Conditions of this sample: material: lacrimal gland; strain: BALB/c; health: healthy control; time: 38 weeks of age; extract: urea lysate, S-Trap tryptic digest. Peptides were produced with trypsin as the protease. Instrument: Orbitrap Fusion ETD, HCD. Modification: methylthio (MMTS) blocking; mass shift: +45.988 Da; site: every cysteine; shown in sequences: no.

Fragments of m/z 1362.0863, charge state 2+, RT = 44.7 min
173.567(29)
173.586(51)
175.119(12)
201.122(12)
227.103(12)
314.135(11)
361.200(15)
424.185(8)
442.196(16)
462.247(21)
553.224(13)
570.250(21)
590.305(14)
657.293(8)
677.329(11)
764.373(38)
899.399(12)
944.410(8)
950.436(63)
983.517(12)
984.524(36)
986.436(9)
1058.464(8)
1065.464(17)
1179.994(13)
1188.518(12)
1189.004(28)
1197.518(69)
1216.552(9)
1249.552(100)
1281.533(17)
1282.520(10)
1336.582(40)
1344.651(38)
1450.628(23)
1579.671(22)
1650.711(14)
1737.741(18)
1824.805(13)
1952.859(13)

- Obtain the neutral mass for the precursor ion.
  Using (m/z − 1.00728) × 2, the mass is 2722.158 Da.

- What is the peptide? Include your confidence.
  SLEPESQQSSAENSPSDGESSQTWR
Probability correct: 0.99

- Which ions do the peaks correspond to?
  y1+ +R = 175.119, y2+ +W = 361.200, y3+ +T = 462.247, y4+ +Q = 590.305, y5+ +S = 677.329, y6+ +S = 764.373, y8+ +GE = 950.436, y9+ +D = 1065.464, y11+ +PS = 1249.552, y12+ +S = 1336.582, y13+ +N = 1450.628, y14+ +E = 1579.671, y15+ +A = 1650.711, y16+ +S = 1737.741, y18+ +QS = 1952.859, y22++ = 1197.518, b2+ +SL = 201.122, b8+ = 899.399, b9+ +S = 986.436, y22-H2O++ = 1188.518, y22-NH3++ = 1189.004, internal EP = 227.103, internal PES = 314.135, internal PESQ = 442.196, internal PESQQ = 570.250